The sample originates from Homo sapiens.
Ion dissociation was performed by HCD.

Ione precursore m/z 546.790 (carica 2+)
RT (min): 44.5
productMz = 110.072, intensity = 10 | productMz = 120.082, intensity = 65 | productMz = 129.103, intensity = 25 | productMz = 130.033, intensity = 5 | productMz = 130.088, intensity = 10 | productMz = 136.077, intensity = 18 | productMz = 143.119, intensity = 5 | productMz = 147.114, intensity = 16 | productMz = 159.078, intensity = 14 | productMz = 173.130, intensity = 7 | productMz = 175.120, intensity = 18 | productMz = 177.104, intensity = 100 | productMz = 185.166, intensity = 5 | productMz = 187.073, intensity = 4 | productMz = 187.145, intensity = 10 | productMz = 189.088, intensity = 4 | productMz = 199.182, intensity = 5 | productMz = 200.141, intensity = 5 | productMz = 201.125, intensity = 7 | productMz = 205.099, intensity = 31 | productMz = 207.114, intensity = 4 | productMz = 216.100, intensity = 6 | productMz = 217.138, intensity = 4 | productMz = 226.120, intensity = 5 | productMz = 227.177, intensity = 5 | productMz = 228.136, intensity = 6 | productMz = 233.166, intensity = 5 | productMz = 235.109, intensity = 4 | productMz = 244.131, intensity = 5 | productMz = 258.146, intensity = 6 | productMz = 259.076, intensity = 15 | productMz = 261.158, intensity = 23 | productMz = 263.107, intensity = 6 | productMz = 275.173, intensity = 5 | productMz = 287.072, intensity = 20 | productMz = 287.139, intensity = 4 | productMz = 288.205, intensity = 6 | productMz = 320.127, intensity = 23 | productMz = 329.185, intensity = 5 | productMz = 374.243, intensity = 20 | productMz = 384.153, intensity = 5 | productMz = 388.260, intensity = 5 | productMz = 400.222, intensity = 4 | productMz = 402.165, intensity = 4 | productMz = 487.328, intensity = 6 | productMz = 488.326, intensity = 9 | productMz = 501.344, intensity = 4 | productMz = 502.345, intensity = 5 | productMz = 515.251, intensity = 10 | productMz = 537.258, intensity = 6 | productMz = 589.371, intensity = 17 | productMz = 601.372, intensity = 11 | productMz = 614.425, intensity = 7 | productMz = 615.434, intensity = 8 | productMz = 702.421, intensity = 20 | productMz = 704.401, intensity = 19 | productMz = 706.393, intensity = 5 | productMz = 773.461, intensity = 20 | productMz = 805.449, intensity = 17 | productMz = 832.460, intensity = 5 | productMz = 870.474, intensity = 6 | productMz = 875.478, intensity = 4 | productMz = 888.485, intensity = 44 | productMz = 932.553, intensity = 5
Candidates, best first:
1. GFDATNILNK: 99%
Modified residues: none; Monoisotopic mass: 1091.5611 Da; Share of listed intensity explained: 63%; Backbone bonds with an ion: 8 of 9; From protein: T-complex protein 1 subunit eta (CCT7, Q99832); Protein's organism: Homo sapiens; Residues whose order the peaks leave open: G1-F2
Peak assignments: 120.082 = imm(F), 129.103 = y1-H2O, 130.088 = y1-NH3, 147.114 = y1, 159.078 = internal DA-CO, 177.104 = a2, 187.073 = internal DA, 199.182 = internal IL-CO, 200.141 = internal NI-CO, 205.099 = b2, 216.100 = internal TN, 227.177 = internal IL, 228.136 = internal NI, 235.109 = internal FD-CO, 244.131 = y2-NH3, 261.158 = y2, 263.107 = internal FD, 287.139 = internal ATN, 320.127 = b3, 329.185 = internal TNI, 374.243 = y3, 400.222 = internal ATNI, 402.165 = internal DATN, 487.328 = y4, 601.372 = y5, 702.421 = y6, 773.461 = y7, 870.474 = y8-H2O, 888.485 = y8